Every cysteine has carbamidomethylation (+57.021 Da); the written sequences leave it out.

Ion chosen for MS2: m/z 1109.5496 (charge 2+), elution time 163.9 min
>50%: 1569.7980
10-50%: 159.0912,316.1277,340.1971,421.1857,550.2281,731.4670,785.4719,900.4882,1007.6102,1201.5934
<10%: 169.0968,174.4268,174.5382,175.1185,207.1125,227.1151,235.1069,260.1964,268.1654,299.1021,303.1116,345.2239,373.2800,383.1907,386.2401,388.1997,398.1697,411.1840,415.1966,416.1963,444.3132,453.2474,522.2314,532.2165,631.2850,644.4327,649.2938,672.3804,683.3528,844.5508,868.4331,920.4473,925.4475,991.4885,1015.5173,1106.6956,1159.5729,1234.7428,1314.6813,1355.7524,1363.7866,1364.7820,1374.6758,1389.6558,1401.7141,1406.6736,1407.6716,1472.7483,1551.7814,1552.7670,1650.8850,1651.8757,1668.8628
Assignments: [(159.0912, "imm(W)"), (169.0968, "int. PA"), (175.1185, "y1"), (207.1125, "a2"), (235.1069, "b2"), (268.1654, "int. VPA"), (316.1277, "int. WE"), (345.2239, "y3"), (415.1966, "int. WEV"), (421.1857, "b3"), (522.2314, "a4"), (532.2165, "b4-H2O"), (550.2281, "b4"), (631.2850, "b5-H2O"), (649.2938, "b5"), (672.3804, "y6"), (900.4882, "y8"), (1015.5173, "y9"), (1201.5934, "y10"), (1314.6813, "y11"), (1401.7141, "y12"), (1472.7483, "y13"), (1551.7814, "y14-H2O"), (1552.7670, "y14-NH3"), (1569.7980, "y14"), (1668.8628, "y15")]
Putative peptide: SFWEVPASIWDDINNVGLR
P(correct): 99%
Mods: none
Mass error: -0.4 ppm
Species: Mus musculus
Precursor neutral mass: 2217.085 Da
Stretches of unproven order: S1-F2, D12-I13, N14-V16, G17-L18

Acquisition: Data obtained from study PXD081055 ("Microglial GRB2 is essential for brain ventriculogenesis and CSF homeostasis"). Origin (species): Mus musculus. Sample conditions: material: whole brain; genotype: wild type (Grb2 fl/fl control). Cleavage enzyme: trypsin. Instrument: Q Exactive Plus; fragmentation: HCD.